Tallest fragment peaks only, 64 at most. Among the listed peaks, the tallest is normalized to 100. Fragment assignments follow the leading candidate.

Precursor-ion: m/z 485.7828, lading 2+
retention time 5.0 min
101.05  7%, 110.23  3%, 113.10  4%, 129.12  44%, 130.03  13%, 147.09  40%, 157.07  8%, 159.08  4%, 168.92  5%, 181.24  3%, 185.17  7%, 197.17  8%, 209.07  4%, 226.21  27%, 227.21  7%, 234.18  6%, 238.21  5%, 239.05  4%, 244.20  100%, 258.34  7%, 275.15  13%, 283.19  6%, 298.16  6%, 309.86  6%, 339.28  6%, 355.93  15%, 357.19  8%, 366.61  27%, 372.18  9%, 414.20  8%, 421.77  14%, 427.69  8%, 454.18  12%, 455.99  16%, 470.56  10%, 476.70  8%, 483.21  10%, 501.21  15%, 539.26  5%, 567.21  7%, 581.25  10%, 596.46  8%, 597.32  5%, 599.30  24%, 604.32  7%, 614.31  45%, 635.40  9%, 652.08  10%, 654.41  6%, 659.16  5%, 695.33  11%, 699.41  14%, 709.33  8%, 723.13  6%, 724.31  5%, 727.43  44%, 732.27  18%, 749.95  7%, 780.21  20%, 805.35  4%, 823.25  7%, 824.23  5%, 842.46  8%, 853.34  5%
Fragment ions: 101.05 a2; 129.12 b2; 147.09 y1; 226.21 y2-H2O or b3-H2O; 244.20 y2; 339.28 y3-H2O; 357.19 y3; 372.18 b4; 421.77 y7++; 476.70 p-H2O++; 483.21 b5-H2O; 501.21 b5; 599.30 y5; 614.31 b6; 699.41 a7; 709.33 b7-H2O; 727.43 y6; 842.46 y7
Proposed peptide: GADKELLPK [99%]
PTMs: none | Chemical formula: C43H75N11O14 | Monoisotopic mass: 969.5495 Da | Mass error: +1.6 ppm

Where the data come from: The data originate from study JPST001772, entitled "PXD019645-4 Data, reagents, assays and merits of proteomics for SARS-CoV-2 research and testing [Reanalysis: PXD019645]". Digest: trypsin. Source instrument: Orbitrap Fusion Lumos. Low-resolution MS/MS; allow 0.5 m/z on fragment masses.